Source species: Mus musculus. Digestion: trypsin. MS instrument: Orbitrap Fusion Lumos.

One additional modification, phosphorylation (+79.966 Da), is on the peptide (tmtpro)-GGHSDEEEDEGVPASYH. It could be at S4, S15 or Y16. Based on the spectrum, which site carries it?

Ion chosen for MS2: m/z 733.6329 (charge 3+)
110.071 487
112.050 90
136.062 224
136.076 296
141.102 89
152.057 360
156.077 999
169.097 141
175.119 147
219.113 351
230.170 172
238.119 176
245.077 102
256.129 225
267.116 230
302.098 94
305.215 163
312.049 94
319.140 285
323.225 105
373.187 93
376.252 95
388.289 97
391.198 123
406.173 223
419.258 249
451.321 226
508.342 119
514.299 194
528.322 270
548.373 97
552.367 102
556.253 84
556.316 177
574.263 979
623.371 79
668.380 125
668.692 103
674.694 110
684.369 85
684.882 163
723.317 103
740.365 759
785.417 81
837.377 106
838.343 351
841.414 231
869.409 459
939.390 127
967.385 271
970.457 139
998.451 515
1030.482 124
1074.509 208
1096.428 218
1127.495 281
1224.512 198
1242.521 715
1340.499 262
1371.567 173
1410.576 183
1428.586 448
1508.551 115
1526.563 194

The residue carrying it is S4: (tmtpro)-GGHS(ph)DEEEDEGVPASYH. The ion evidence from y5 at 574.263, b5 at 838.343 and b6 at 967.385 matches a modified S4 and not a modification on S15. Localization to S4 is in line with y2 at 319.140, y5 at 574.263 and b5 at 838.343; localization to Y16 is not.

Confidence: high, 99%
Ion assignments: 156.077 [y1]; 574.263 [y5]; 740.365 [b5-H3PO4]; 1242.521 [b9-H3PO4]; 998.451 [b7-H3PO4]; 110.071 [imm. H]; 869.409 [b6-H3PO4]; 1428.586 [b11-H3PO4]; 838.343 [b5]; 136.076 [imm. Y]; 319.140 [y2]; 1127.495 [b8-H3PO4]; 967.385 [b6]; 528.322 [a3]; 1340.499 [b9]; 419.258 [b2]; 256.129 [int(PAS)]; 406.173 [y3]; 1096.428 [b7]; 1526.563 [b11]; 556.316 [b3]; 238.119 [int(PAS-H2O)]; 1371.567 [b10-H3PO4]; 305.215 [whole tag]; 169.097 [int(PA)]; 939.390 [a6]; 1508.551 [b11-H2O]; 723.317 [b4]; 245.077 [int(DE)]; 302.098 [int(DEG)]; 141.102 [int(PA-CO)]; 556.253 [y5-H2O]